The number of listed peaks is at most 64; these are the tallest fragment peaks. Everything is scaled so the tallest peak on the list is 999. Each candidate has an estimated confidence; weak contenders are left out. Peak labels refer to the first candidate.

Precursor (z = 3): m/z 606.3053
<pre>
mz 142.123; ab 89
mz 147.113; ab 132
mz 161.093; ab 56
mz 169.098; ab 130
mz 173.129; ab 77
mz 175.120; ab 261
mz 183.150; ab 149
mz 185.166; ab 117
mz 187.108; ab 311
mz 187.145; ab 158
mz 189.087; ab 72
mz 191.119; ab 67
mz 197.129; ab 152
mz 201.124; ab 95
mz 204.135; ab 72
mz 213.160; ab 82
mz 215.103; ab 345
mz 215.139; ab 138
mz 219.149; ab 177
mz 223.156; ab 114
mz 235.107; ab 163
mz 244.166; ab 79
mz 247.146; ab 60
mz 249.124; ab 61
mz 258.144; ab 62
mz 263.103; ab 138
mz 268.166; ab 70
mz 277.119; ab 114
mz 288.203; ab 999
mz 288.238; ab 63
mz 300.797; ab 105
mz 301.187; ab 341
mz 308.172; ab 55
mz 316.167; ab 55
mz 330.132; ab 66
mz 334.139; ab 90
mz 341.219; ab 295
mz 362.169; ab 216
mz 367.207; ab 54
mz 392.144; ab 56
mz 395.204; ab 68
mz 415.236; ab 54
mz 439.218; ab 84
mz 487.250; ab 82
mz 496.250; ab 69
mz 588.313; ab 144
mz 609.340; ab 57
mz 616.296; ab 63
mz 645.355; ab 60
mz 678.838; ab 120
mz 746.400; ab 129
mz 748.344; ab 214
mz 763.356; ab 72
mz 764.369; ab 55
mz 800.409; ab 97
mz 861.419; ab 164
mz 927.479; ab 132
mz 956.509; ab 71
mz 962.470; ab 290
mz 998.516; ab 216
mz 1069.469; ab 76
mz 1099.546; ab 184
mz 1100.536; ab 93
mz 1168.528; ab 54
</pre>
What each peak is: 175.120 (y1), 288.203 (y2), 588.313 (y6), 748.344 (y7), 861.419 (y8), 962.470 (y9), 1099.546 (y10), 678.838 (y13++), 215.103 (b2), 362.169 (b3), 187.108 (a2), 258.144 (internal SGL), 308.172 (internal GLH), 395.204 (internal SGLH)
Sequences that fit: {"VDFVSGLHTLC[Carbamidomethyl]GAGDIR": "99%"}
Mods: carbamidomethylation on C11
Formula: C78H125N23O25S
Precursor error: +0.2 ppm
Intensity explained: 40%
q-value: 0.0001
Residues the ladder does not order: V1-D2, S5-L7, G12-D15

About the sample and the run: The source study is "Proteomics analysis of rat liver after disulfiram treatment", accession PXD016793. The sample was sourced from Rattus norvegicus. Sample conditions: strain: Sprague-Dawley; material: liver; treatment: none (standard diet alone); dose: 0 mg/kg body weight; medium: standard diet; time: 12 weeks. Protease used: trypsin. Note that the data were acquired on Q Exactive with HCD fragmentation.